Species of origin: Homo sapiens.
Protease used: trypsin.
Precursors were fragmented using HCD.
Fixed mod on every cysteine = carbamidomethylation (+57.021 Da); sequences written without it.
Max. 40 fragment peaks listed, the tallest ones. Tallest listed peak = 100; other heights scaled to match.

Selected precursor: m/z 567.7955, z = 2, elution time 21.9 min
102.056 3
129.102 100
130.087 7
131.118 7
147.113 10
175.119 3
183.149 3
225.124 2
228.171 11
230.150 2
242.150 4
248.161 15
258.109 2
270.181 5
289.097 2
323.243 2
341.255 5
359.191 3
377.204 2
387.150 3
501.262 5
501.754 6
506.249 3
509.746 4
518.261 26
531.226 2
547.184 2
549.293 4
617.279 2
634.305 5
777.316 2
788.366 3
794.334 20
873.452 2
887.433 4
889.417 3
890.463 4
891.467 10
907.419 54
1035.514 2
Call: VKLCQEETK
Probability correct: 99%
Chemical formula: C47H83N13O17S | Intensity explained: 83% | Precursor neutral mass: 1133.576 Da
What each peak is:
102.06  E immonium
129.10  y1-18
130.09  y1-17
147.11  y1
228.17  b2
230.15  y2-18
248.16  y2
258.11  internal QE
289.10  internal CQ
323.24  b3-18
341.26  b3
359.19  y3-18
377.20  y3
387.15  internal QEE
506.25  y4
509.75  y8-17(2+)
518.26  y8(2+)
531.23  internal LCQE
547.18  internal CQEE
617.28  y5-17
634.31  y5
777.32  y6-17
794.33  y6
887.43  b7
889.42  y7-18
907.42  y7
1035.51  y8